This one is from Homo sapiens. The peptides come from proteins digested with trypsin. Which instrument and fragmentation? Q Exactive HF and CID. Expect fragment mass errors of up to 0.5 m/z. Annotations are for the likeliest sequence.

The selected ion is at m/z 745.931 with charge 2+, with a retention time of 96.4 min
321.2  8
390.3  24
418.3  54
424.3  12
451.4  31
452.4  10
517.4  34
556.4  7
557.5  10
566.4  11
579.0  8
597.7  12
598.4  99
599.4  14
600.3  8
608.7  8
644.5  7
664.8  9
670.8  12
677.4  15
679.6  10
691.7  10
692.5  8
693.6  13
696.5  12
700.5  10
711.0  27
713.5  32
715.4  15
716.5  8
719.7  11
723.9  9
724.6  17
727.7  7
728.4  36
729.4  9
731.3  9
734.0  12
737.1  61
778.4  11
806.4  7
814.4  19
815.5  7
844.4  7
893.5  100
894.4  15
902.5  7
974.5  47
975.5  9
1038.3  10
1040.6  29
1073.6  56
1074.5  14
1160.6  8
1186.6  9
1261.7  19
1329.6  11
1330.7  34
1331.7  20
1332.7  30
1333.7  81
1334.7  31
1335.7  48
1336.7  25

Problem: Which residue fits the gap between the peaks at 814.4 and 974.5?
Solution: The observed gap, 160.1, agrees with the residue mass of cysteine (C) with carbamidomethylation, 160.0.

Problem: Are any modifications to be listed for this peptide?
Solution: Yes, record a TMTpro tag on the N-terminus, carbamidomethylation on C3 and a TMTpro tag on K7.

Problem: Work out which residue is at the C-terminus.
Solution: Lysine, symbol K.

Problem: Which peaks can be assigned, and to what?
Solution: 451.4 (y1 +K(+304.21)); 598.4 (y2 +F); 713.5 (y3 +D); 814.4 (y4 +T); 974.5 (y5 +C(+57.02)); 1073.6 (y6 +V); 418.3 (b1 +(+304.21)-L); 517.4 (b2 +V); 677.4 (b3 +C(+57.02)); 778.4 (b4 +T); 893.5 (b5 +D); 1040.6 (b6 +F); 390.3 (a1); 737.1 (parent-H2O^2); 452.4 (y1 iso1); 599.4 (y2 iso1); 815.5 (y4 iso1); 894.4 (b5 iso1); 975.5 (y5 iso1); 1074.5 (y6 iso1)

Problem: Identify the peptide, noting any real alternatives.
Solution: (+304.21)-LVC(+57.02)TDFK(+304.21) - very strong, 99%

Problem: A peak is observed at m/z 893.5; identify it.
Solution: Peak at m/z 893.5, assigned b5: the first 5 residues (LVCTD), charge 1+.

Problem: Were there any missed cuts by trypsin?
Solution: There are none.